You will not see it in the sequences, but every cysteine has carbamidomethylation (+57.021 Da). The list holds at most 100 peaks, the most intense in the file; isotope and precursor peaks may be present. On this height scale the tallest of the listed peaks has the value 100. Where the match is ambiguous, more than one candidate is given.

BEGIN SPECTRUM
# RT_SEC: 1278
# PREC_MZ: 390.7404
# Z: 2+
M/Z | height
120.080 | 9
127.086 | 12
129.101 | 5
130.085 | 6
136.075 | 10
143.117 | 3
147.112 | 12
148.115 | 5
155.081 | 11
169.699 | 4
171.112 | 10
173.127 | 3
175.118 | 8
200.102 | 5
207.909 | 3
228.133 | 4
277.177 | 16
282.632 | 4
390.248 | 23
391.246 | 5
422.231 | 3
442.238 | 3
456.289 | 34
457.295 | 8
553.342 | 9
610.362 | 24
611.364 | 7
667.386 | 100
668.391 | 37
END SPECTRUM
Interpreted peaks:
  127.086 internal GP-CO
  143.117 a2
  155.081 internal GP
  171.112 b2
  175.118 y1
  228.133 b3
  277.177 y5++
  456.289 y4
  457.295 y4 isotope
  553.342 y5
  610.362 y6
  611.364 y6 isotope
  667.386 y7
  668.391 y7 isotope
Match: IGGPPLAR (prob. 0.99)
Modifications: none
Elemental formula: C35H61N11O9
Backbone bonds with an ion: 5 of 7
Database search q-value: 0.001
From protein: Uncharacterized protein C05D11.1 (C05D11.1, P48053)
Position in protein: 948-955
Protein's organism: Caenorhabditis elegans
Measured neutral mass: 779.466 Da

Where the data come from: The analysed material came from Caenorhabditis elegans. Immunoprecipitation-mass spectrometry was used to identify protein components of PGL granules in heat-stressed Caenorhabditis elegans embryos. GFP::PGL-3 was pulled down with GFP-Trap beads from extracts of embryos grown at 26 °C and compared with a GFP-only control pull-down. Conditions of this sample: material: embryos; treatment: heat stress (26 °C); extract: GFP-Trap immunoprecipitation. Proteolytic enzyme: trypsin. Instrument and fragmentation method: Orbitrap Exploris 480, HCD.